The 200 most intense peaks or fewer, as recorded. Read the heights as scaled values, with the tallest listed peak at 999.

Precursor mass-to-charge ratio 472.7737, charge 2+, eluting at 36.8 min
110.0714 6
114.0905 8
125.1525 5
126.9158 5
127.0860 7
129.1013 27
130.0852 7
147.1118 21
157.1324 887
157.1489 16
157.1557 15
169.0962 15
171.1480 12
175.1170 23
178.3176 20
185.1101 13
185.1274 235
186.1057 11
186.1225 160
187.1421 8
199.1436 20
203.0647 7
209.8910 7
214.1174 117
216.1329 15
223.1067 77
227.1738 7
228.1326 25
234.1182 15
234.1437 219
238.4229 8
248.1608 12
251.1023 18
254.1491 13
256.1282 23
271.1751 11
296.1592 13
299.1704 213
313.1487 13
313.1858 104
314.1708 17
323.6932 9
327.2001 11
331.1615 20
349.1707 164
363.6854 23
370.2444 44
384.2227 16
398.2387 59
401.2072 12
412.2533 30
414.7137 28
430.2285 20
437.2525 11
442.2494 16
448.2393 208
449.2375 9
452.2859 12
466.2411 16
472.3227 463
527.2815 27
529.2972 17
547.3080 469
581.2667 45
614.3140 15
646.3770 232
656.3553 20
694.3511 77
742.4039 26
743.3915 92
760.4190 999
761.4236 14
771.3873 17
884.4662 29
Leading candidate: AINVVVDSK
Certainty: very high
Close rivals: none close
PTMs: none | Chemical formula: C41H73N11O14 | Monoisotopic mass: 943.5338 Da | Backbone bonds with an ion: 8 of 8 | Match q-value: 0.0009
Peaks accounted for: y7 at 760.4190, a2 at 157.1324, y5 at 547.3080, b2 at 185.1274, y6 at 646.3770, y2 at 234.1437, b3 at 299.1704, y4 at 448.2393, y3 at 349.1707, internal NV-28 at 186.1225, internal NV at 214.1174, internal NVV at 313.1858, y7-17 at 743.3915, b4 at 398.2387, a4 at 370.2444, internal NVVV at 412.2533, y1-18 at 129.1013, y7-18 at 742.4039, internal IN at 228.1326, y1 at 147.1118, internal VV at 199.1436, y4-18 at 430.2285, y3-18 at 331.1615, internal VVD at 314.1708, y5-18 at 529.2972, y2-18 at 216.1329, y7 M+1 at 761.4236, internal VV-28 at 171.1480, y8^2 at 437.2525, a3 at 271.1751, internal INV at 327.2001, y6^2 at 323.6932, internal DS at 203.0647, y1-17 at 130.0852

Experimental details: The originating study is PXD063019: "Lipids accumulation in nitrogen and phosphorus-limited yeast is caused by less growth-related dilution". Species in the dataset: Yarrowia lipolytica and Rhodotorula toruloides. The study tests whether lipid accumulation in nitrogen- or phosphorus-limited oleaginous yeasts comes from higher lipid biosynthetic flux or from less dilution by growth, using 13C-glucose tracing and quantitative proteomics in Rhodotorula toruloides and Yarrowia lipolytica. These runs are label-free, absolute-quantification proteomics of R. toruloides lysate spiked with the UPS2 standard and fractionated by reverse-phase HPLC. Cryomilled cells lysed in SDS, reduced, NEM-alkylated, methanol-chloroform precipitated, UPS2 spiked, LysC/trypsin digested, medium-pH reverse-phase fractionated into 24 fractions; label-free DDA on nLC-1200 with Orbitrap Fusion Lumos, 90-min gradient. Recorded for this sample: strain: IFO0880; material: cells; method: label-free data-dependent acquisition, Orbitrap Fusion Lumos. Proteins were subjected to digestion with trypsin. Fragmented by HCD.